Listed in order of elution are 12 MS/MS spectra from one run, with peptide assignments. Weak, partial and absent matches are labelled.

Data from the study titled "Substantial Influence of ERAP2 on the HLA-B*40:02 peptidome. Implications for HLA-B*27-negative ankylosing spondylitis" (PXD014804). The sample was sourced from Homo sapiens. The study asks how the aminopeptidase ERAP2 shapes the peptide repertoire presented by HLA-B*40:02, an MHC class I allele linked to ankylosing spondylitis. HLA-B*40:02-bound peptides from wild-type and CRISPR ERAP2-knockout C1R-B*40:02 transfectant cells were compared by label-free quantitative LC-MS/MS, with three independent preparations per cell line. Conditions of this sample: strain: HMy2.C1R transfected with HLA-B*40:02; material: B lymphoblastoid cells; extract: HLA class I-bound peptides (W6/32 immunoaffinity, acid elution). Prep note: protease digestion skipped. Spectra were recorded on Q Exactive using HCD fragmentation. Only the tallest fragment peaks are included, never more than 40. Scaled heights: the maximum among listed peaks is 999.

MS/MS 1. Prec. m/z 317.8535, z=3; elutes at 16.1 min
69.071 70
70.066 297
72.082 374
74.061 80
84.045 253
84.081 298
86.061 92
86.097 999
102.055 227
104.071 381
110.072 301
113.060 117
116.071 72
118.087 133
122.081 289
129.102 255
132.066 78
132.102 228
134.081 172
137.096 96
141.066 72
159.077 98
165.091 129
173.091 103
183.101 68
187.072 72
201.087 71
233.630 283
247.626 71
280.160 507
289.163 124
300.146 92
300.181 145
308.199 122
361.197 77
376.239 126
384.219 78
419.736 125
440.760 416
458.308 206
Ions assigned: 132.10 (y1), 458.31 (y4), 376.24 (y6++), 440.76 (y7++), 201.09 (b2), 247.63 (b4++), 361.20 (b6++), 173.09 (a2), 72.08 (V immonium), 84.05 (E-H2O immonium), 86.10 (L/I immonium), 102.06 (E immonium), 110.07 (H immonium)
Rank 1: AERHARVL
How sure: secure
Next best: none

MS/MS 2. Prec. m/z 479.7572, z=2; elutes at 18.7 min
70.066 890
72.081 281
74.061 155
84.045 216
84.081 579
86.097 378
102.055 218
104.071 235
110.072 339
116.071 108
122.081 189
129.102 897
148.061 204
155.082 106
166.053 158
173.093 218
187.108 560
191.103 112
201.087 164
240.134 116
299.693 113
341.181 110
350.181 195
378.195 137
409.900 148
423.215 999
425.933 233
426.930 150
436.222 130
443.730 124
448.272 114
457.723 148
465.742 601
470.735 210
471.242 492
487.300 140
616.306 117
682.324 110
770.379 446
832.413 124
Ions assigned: 487.30 (y4), 350.18 (b6++), 682.32 (b6-NH3), 341.18 (b6-H2O++), 471.24 (precursor-NH3++), 84.05 (E-H2O immonium), 86.10 (L/I immonium), 102.06 (E immonium)
Rank 1: REGEARQL
How sure: probable
Next best: none

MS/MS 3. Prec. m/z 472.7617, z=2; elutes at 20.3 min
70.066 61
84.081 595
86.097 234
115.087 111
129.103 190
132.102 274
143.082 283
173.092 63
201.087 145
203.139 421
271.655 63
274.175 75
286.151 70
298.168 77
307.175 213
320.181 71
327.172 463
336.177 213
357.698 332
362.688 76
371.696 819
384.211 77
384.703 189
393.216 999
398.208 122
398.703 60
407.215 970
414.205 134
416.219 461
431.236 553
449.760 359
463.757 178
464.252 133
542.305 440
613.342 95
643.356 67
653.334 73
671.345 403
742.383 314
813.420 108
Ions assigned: 132.10 (y1), 203.14 (y2), 274.18 (y3), 286.15 (b2), 414.21 (b4), 542.31 (b5), 271.66 (b5++), 671.35 (b6), 336.18 (b6++), 742.38 (b7), 371.70 (b7++), 813.42 (b8), 407.22 (b8++), 653.33 (b6-H2O), 327.17 (b6-H2O++), 362.69 (b7-H2O++), 398.21 (b8-H2O++), 398.70 (b8-NH3++), 643.36 (a6), 463.76 (precursor-H2O++), 464.25 (precursor-NH3++), 115.09 (int. AA-CO), 143.08 (int. AA), 173.09 (int. EA-CO), 201.09 (int. EA), 84.08 (K-NH3 immonium), 86.10 (L/I immonium)
Rank 1: REAGKEAAL
How sure: secure
Next best: none

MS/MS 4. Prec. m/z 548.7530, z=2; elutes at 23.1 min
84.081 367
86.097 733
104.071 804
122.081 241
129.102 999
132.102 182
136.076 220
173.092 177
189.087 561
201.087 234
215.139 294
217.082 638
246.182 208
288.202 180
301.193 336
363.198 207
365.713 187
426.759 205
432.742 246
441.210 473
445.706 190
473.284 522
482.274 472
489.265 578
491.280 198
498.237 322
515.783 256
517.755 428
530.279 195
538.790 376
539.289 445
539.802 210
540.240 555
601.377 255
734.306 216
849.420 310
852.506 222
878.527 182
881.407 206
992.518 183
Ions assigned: 363.20 (y3), 734.31 (b6), 445.71 (b7++), 189.09 (y2-H2O), 540.24 (precursor-NH3++)
Rank 1: REEGFDRST
How sure: favoured
Next best: none

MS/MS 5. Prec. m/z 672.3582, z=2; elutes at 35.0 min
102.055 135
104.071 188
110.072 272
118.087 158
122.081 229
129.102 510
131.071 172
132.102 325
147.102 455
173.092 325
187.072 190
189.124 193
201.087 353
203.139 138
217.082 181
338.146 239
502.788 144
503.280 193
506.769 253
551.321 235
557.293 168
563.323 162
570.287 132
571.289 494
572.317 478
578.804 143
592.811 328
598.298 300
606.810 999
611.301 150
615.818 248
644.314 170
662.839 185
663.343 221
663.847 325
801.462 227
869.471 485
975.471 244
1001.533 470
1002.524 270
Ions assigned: 132.10 (y1), 203.14 (y2), 572.32 (y9++), 201.09 (b2), 338.15 (b3), 506.77 (b8++), 571.29 (b9++), 606.81 (b10++), 598.30 (b10-NH3++), 173.09 (a2), 663.85 (precursor-NH3++), 102.06 (E immonium), 110.07 (H immonium)
Rank 1: AEHLRKYNEAL
How sure: secure
Next best: none

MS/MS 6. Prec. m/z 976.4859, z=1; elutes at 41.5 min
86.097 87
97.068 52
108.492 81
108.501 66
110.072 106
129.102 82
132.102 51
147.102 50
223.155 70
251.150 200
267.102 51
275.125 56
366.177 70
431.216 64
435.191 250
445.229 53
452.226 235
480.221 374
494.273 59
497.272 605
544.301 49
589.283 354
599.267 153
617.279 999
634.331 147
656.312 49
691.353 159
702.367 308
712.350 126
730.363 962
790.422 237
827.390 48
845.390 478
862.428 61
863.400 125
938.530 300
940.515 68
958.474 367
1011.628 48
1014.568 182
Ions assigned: 132.10 (y1), 497.27 (y4), 634.33 (y5), 691.35 (y6), 790.42 (y7), 480.22 (b5), 617.28 (b6), 730.36 (b7), 845.39 (b8), 599.27 (b6-H2O), 712.35 (b7-H2O), 452.23 (a5), 589.28 (a6), 702.37 (a7), 958.47 (precursor-H2O), 223.16 (int. HI-CO), 251.15 (int. HI), 275.13 (int. HH), 366.18 (int. HID), 431.22 (int. VGHH), 445.23 (int. GHHI), 86.10 (L/I immonium), 110.07 (H immonium)
Rank 1: GEVGHHIDL
How sure: secure
Next best: none

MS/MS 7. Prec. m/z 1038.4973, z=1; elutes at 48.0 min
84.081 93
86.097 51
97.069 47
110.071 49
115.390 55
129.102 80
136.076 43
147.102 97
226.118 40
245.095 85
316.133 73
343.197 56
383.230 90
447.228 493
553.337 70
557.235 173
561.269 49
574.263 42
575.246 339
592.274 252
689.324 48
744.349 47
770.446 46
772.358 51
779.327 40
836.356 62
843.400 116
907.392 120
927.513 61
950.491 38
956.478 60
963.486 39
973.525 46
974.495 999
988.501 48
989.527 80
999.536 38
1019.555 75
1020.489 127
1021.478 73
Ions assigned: 447.23 (y4), 561.27 (y5), 592.27 (b5), 689.32 (b6), 836.36 (b7), 907.39 (b8), 383.23 (y4-CH4SO), 574.26 (b5-H2O), 575.25 (b5-NH3), 772.36 (b7-CH4SO), 843.40 (b8-CH4SO), 974.50 (precursor-CH4SO), 1020.49 (precursor-H2O), 1021.48 (precursor-NH3), 316.13 (int. PM(+15.99)A), 84.08 (K-NH3 immonium), 86.10 (L/I immonium)
Rank 1: KDFSNPM(+15.99)AL
How sure: secure
Next best: none

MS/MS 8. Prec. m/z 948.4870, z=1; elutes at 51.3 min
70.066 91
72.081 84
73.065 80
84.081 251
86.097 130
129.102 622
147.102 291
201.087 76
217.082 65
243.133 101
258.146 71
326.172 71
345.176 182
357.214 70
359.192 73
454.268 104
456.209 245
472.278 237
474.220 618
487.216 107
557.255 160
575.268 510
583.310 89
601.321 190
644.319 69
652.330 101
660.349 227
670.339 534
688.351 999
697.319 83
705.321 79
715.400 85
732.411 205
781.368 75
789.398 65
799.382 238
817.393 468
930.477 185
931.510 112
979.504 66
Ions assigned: 732.41 (y6), 217.08 (b2), 345.18 (b3), 474.22 (b4), 575.27 (b5), 688.35 (b6), 817.39 (b7), 243.13 (y2-H2O), 456.21 (b4-H2O), 557.26 (b5-H2O), 670.34 (b6-H2O), 799.38 (b7-H2O), 789.40 (a7), 930.48 (precursor-H2O), 258.15 (int. EK), 359.19 (int. KET), 472.28 (int. KETI), 84.08 (K-NH3 immonium), 86.10 (L/I immonium)
Rank 1: SEKETIEL
How sure: secure
Next best: none

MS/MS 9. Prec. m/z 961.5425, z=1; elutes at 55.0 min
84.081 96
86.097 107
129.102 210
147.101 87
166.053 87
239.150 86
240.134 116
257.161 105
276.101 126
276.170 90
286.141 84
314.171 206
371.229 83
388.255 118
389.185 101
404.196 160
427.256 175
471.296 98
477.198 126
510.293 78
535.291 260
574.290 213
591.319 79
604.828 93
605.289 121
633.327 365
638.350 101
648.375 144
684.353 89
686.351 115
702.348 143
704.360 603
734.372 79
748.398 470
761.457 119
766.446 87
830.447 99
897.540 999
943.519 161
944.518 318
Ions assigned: 388.26 (y3), 535.29 (y4), 648.38 (y5), 761.46 (y6), 314.17 (b3), 427.26 (b4), 574.29 (b5), 702.35 (b6), 830.45 (b7), 471.30 (y4-CH4SO), 510.29 (b5-CH4SO), 638.35 (b6-CH4SO), 766.45 (b7-CH4SO), 897.54 (precursor-CH4SO), 943.52 (precursor-H2O), 944.52 (precursor-NH3), 389.19 (int. LM(+15.99)Q), 404.20 (int. M(+15.99)QK), 84.08 (K-NH3 immonium), 86.10 (L/I immonium)
Rank 1: AEILM(+15.99)QKL
How sure: secure
Next best: none

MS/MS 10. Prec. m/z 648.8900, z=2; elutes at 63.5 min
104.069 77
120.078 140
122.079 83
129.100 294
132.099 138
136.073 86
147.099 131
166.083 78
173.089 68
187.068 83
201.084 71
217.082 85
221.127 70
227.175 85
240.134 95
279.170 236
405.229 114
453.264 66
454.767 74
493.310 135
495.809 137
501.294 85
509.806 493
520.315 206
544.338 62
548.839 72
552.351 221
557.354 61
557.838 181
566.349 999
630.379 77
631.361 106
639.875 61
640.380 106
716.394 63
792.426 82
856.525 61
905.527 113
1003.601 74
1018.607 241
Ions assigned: 166.08 (y1), 279.17 (y2), 520.32 (y8++), 905.53 (b7), 453.26 (b7++), 1018.61 (b8), 509.81 (b8++), 566.35 (b9++), 240.13 (b2-H2O), 501.29 (b8-NH3++), 557.84 (b9-NH3++), 639.88 (precursor-H2O++), 640.38 (precursor-NH3++), 227.18 (int. LI), 120.08 (F immonium), 136.07 (Y immonium)
Rank 1: KEYRSKLILF
How sure: secure
Next best: none

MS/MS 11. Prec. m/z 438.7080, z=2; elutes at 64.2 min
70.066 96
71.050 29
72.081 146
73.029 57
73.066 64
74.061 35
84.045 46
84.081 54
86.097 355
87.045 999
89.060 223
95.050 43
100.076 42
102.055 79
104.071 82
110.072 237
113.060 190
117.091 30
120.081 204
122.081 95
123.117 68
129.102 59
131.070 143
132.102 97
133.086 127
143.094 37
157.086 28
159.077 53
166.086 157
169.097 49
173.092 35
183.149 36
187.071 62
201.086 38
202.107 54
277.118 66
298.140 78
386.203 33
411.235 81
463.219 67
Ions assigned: 166.09 (y1), 463.22 (y4), 187.07 (b2), 277.12 (y2-H2O), 159.08 (a2), 70.07 (P immonium), 72.08 (V immonium), 84.05 (E-H2O immonium), 102.06 (E immonium), 120.08 (F immonium)
Rank 1: GEAGVPAEF
How sure: probable
Next best: none

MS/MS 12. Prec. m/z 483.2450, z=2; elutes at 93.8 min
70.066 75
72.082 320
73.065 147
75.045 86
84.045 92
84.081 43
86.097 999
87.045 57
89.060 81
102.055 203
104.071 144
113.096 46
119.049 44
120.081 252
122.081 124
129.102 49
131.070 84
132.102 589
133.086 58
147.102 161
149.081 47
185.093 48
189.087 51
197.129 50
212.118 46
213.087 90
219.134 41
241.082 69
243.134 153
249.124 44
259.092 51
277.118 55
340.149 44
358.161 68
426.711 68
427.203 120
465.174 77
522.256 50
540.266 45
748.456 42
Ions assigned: 132.10 (y1), 259.09 (b2), 358.16 (b3), 243.13 (y2-H2O), 241.08 (b2-H2O), 340.15 (b3-H2O), 540.27 (b5-H2O), 102.06 (a1), 249.12 (int. TF), 277.12 (int. FE), 72.08 (V immonium), 84.05 (E-H2O immonium), 86.10 (L/I immonium), 120.08 (F immonium)
Rank 1: EEVVTFEL
How sure: favoured
Next best: none